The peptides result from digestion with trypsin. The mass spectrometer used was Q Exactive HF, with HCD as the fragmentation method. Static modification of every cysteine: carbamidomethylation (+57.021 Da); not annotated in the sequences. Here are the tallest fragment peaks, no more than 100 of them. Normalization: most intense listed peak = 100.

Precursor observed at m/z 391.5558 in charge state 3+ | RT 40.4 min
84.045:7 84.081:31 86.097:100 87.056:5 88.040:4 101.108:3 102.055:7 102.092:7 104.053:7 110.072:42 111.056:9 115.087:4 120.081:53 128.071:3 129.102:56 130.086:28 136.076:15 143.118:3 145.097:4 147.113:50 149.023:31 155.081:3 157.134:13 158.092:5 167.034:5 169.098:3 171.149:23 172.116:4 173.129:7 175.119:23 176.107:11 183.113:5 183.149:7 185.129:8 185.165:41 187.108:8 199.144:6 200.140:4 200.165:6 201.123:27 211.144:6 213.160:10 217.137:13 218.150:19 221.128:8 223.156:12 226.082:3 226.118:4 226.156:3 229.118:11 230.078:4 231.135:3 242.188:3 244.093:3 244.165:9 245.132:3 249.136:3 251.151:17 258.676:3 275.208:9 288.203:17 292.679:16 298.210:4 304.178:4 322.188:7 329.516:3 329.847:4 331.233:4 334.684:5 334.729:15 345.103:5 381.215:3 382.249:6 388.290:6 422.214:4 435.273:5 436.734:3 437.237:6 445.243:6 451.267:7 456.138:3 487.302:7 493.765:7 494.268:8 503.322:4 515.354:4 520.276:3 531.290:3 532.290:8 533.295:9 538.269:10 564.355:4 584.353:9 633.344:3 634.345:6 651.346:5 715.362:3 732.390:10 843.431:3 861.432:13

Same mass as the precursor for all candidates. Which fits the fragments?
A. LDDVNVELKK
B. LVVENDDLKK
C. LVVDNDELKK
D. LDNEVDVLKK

Option B.

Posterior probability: 99%
Annotation:
m/z 84.05: Imm-E-H2O
m/z 84.08: Imm-K-NH3
m/z 86.10: Imm-L/I
m/z 87.06: Imm-N
m/z 88.04: Imm-D
m/z 101.11: Imm-K
m/z 102.06: Imm-E
m/z 129.10: y1-H2O
m/z 130.09: y1-NH3
m/z 147.11: y1
m/z 185.17: a2
m/z 213.16: b2
m/z 275.21: y2
m/z 345.10: int(NDD)
m/z 388.29: y3
m/z 422.21: y7-H2O(2+)
m/z 503.32: y4
m/z 715.36: y6-NH3
m/z 732.39: y6
m/z 861.43: y7